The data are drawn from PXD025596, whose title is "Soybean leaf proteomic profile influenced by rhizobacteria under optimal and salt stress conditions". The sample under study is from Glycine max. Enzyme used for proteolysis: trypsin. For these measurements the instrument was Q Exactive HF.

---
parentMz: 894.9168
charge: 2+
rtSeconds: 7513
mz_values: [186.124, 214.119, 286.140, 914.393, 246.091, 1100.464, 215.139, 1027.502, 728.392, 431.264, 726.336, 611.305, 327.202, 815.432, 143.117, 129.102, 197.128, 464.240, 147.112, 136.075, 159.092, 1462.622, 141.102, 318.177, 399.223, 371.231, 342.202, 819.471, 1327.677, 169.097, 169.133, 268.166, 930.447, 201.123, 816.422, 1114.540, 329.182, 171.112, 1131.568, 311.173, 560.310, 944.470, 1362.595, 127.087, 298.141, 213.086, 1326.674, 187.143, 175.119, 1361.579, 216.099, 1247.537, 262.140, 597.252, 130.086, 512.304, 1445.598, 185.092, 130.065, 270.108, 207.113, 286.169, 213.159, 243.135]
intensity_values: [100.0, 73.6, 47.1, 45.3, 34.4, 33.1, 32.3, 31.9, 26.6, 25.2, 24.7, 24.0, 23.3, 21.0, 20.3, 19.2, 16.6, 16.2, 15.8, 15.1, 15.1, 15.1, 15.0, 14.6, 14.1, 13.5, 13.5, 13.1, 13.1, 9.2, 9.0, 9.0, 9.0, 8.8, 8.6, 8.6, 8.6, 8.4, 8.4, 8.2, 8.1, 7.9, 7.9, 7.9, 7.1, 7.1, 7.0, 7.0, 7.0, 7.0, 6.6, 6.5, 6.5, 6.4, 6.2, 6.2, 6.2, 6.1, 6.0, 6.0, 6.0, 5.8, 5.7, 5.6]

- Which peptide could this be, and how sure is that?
  NVLTNFWGMDFTTDK (firm, 99%)

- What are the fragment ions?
  147.11 y1, 262.14 y2, 464.24 y4, 611.31 y5, 726.34 y6, 914.39 y8, 1100.46 y9, 1247.54 y10, 1361.58 y11, 1462.62 y12, 214.12 b2, 327.20 b3, 129.10 y1-H2O, 130.09 y1-NH3, 1445.60 y12-NH3, 186.12 a2, 187.14 internal LT-CO, 197.13 internal LT-H2O, 213.16 internal VL, 215.14 internal LT, 216.10 internal TN, 311.17 internal LTN-H2O, 329.18 internal LTN, 159.09 immonium W
Probably mixed in: AVDLLYDTALISSGFSPDSPAELGNK (3+), giving 171.11 b2, 286.14 b3, 318.18 y3, 399.22 b4, 431.26 y4, 512.30 b5, 728.39 y7, 930.45 y9, 1027.50 y10, 1114.54 y11